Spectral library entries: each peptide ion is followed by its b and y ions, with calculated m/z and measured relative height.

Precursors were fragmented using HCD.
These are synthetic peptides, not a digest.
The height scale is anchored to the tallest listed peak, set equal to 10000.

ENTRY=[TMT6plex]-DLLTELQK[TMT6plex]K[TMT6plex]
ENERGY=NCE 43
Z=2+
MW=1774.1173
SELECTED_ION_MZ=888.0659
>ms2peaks
345.197 / 10000 <b1>;
376.276 / 3000 <y1>;
458.281 / 5000 <b2>;
487.842 / 200 <y4^2>;
552.363 / 100 <y5^2>;
571.365 / 3000 <b3>;
602.887 / 200 <y6^2>;
659.429 / 100 <y7^2>;
672.413 / 1500 <b4>;
700.432 / 200 <b8^2>;
715.971 / 100 <y8^2>;
733.534 / 1500 <y2>;
801.456 / 2400 <b5>;
861.592 / 700 <y3>;
914.540 / 800 <b6>;
974.676 / 700 <y4>;
1042.598 / 400 <b7>;
1103.719 / 300 <y5>;
1204.767 / 500 <y6>;
1317.851 / 200 <y7>;
1430.935 / 100 <y8>
//

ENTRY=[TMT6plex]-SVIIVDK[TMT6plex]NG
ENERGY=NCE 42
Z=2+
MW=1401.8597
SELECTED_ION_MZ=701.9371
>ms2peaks
317.202 / 7798 <b1>;
416.271 / 9102 <b2>;
529.355 / 10000 <b3>;
547.340 / 6899 <y3>;
642.439 / 5801 <b4>;
662.367 / 2600 <y4>;
741.507 / 1400 <b5>;
761.435 / 2500 <y5>;
856.534 / 2300 <b6>;
874.520 / 2300 <y6>;
987.604 / 1400 <y7>;
1086.672 / 400 <y8>
//

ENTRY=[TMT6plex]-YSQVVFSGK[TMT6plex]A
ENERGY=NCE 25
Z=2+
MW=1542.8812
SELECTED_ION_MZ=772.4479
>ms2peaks
393.234 / 7100 <b1>;
447.313 / 1300 <y2>;
480.266 / 3899 <b2>;
504.334 / 3201 <y3>;
591.366 / 5498 <y4>;
608.324 / 5601 <b3>;
707.393 / 9600 <b4>;
727.924 / 9902 <b9^2>;
738.435 / 10000 <y5>;
806.461 / 8799 <b5>;
837.503 / 8398 <y6>;
936.572 / 3501 <y7>;
953.529 / 3000 <b6>;
1040.561 / 1400 <b7>;
1064.630 / 2300 <y8>;
1097.583 / 700 <b8>;
1151.662 / 5200 <y9>
//

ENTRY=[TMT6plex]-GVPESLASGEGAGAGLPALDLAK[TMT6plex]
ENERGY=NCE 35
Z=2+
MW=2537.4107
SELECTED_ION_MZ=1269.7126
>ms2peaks
287.192 / 3999 <b1>;
376.276 / 7202 <y1>;
386.260 / 10000 <b2>;
447.313 / 3601 <y2>;
560.397 / 7202 <y3>;
612.355 / 2400 <b4>;
675.424 / 2400 <y4>;
699.387 / 2400 <b5>;
788.508 / 1200 <y5>;
812.472 / 2800 <b6>;
883.509 / 2800 <b7>;
956.598 / 9199 <y7>;
970.541 / 1600 <b8>;
1027.562 / 800 <b9>;
1028.560 / 800 <y20^2>;
1069.682 / 800 <y8>;
1126.703 / 2000 <y9>;
1156.605 / 1600 <b10>;
1197.740 / 400 <y10>;
1213.626 / 1200 <b11>;
1254.762 / 2000 <y11>;
1284.663 / 1200 <b12>;
1325.799 / 400 <y12>;
1341.685 / 800 <b13>;
1382.820 / 1200 <y13>;
1412.722 / 800 <b14>;
1469.743 / 1200 <b15>;
1568.885 / 800 <y15>;
1582.827 / 1600 <b16>;
1655.917 / 800 <y16>;
1726.954 / 400 <y17>
//

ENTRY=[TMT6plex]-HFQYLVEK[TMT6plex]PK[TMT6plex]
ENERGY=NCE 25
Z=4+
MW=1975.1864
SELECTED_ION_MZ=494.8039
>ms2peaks
237.168 / 600 <y2^2>;
257.652 / 200 <b2^2>;
321.682 / 5801 <b3^2>;
353.571 / 100 <y5^3>;
367.229 / 1400 <b1>;
376.276 / 200 <y1>;
391.265 / 100 <y6^3>;
403.213 / 6499 <b4^2>;
415.797 / 1600 <y3^2>;
445.620 / 100 <y7^3>;
459.755 / 2500 <b5^2>;
473.328 / 3301 <y2>;
480.318 / 5601 <y4^2>;
488.306 / 200 <y8^3>;
501.962 / 1600 <b8^3>;
509.290 / 500 <b6^2>;
514.298 / 1100 <b2>;
529.852 / 10000 <y5^2>;
573.811 / 300 <b7^2>;
586.394 / 5200 <y6^2>;
642.356 / 1700 <b3>;
667.926 / 4900 <y7^2>;
731.955 / 200 <y8^2>;
752.440 / 200 <b8^2>;
805.419 / 1200 <b4>;
918.503 / 500 <b5>
//

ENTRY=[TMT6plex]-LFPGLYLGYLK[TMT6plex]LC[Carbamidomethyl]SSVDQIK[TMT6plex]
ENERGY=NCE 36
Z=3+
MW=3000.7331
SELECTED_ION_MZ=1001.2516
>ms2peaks
343.254 / 9702 <b1>;
376.276 / 6001 <y1>;
489.360 / 1400 <y2>;
490.323 / 10000 <b2>;
617.418 / 5601 <y3>;
644.397 / 900 <b4>;
732.445 / 1600 <y4>;
757.481 / 1801 <b5>;
818.479 / 1100 <y10^2>;
831.514 / 800 <y5>;
862.531 / 3000 <b11^2>;
875.021 / 1100 <y11^2>;
918.546 / 1400 <y6>;
919.073 / 1500 <b12^2>;
920.544 / 1700 <b6>;
956.553 / 900 <y12^2>;
985.063 / 2200 <y13^2>;
999.089 / 700 <b13^2>;
1005.578 / 1899 <y7>;
1033.628 / 1200 <b7>;
1041.605 / 1400 <y14^2>;
1042.605 / 1000 <b14^2>;
1086.121 / 1000 <b15^2>;
1090.650 / 900 <b8>;
1123.137 / 1700 <y15^2>;
1135.655 / 600 <b16^2>;
1165.608 / 3000 <y8>;
1179.679 / 900 <y16^2>;
1193.168 / 3101 <b17^2>;
1208.190 / 700 <y17^2>;
1253.713 / 700 <b9>;
1256.716 / 9502 <y18^2>;
1257.198 / 10000 <b18^2>;
1278.693 / 2800 <y9>;
1313.740 / 900 <b19^2>;
1330.250 / 3401 <y19^2>;
1366.797 / 500 <b10>;
1635.950 / 1000 <y10>
//

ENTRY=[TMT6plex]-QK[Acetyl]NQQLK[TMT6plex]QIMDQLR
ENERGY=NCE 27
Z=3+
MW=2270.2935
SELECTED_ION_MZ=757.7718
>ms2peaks
175.119 / 3201 <y1>;
358.229 / 1100 <b1>;
385.722 / 600 <b4^2>;
416.262 / 10000 <y3>;
449.751 / 400 <b5^2>;
528.334 / 400 <b2>;
531.289 / 400 <y4>;
630.868 / 700 <y8^2>;
662.329 / 700 <y5>;
684.922 / 2900 <b7^2>;
687.410 / 500 <y9^2>;
748.951 / 2800 <b8^2>;
751.440 / 1000 <y10^2>;
770.436 / 600 <b4>;
775.413 / 500 <y6>;
805.493 / 2000 <b9^2>;
815.469 / 400 <y11^2>;
871.013 / 1000 <b10^2>;
872.490 / 600 <y12^2>;
903.472 / 500 <y7>;
928.527 / 9199 <b11^2>;
957.543 / 1200 <y13^2>;
992.556 / 1000 <b12^2>;
1049.098 / 1801 <b13^2>
//

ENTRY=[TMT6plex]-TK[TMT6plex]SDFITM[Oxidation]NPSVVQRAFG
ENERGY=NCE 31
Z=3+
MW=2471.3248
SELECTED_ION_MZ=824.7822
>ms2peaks
223.108 / 227 <y2>;
331.218 / 682 <b1>;
344.742 / 227 <b2^2>;
445.771 / 10000 <b4^2>;
450.246 / 454 <y4>;
480.767 / 1591 <y9^2>;
519.305 / 3408 <b5^2>;
575.847 / 4092 <b6^2>;
578.305 / 682 <y5>;
626.371 / 3635 <b7^2>;
677.373 / 1591 <y6>;
699.889 / 1591 <b8^2>;
756.910 / 3865 <b9^2>;
776.441 / 1136 <y7>;
805.437 / 227 <b10^2>;
848.953 / 454 <b11^2>;
863.473 / 1136 <y8>;
890.535 / 682 <b4>;
898.487 / 454 <b12^2>;
948.021 / 227 <b13^2>;
960.526 / 5454 <y9>;
1037.603 / 454 <b5>;
1074.569 / 1364 <y10>;
1125.620 / 454 <b16^2>;
1150.687 / 682 <b6>;
1221.604 / 227 <y11>;
1251.735 / 227 <b7>;
1322.652 / 454 <y12>;
1582.805 / 227 <y14>
//